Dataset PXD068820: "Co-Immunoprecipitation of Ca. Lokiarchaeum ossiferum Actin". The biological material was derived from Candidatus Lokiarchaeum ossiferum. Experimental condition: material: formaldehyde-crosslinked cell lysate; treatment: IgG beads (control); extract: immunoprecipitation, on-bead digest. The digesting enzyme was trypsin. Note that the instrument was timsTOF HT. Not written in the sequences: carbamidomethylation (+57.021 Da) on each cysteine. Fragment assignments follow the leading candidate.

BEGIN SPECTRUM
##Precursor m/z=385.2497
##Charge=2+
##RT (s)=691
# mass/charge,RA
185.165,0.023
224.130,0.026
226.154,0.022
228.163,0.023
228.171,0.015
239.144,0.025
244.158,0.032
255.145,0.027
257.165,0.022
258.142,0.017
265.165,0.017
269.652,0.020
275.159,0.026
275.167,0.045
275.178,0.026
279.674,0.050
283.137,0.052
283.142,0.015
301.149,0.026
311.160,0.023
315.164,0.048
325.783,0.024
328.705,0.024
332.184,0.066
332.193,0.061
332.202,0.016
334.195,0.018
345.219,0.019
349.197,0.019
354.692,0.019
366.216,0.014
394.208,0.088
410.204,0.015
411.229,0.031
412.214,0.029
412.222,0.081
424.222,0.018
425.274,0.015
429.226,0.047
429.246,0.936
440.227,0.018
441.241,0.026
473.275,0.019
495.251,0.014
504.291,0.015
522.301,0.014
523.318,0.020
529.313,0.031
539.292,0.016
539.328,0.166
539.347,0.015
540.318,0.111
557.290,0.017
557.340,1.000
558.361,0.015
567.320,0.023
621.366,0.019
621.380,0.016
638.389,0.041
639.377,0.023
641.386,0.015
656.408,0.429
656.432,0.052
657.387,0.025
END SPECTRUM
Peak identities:
185.165	a2
226.154	int(KP)
228.171	int(VK)
258.142	y2-NH3
275.167	y2
283.137	int(PGQ)
315.164	y3-NH3
328.705	y6 2+
332.193	y3
412.222	y4-NH3
429.246	y4
540.318	y5-NH3
557.340	y5
639.377	y6-NH3
656.408	y6
Call: LVKPGQK (0.99)
Formula: C35H64N10O9 | Calculated mass: 768.4858 Da | Protein match: L-erythro-3,5-diaminohexanoate dehydrogenase N-terminal domain-containing protein (NEF87_002591, A0ABY6HUP6) | Protein's organism: Candidatus Lokiarchaeum | Measured neutral mass: 768.485 Da | Order not shown by the fragments: Q6-K7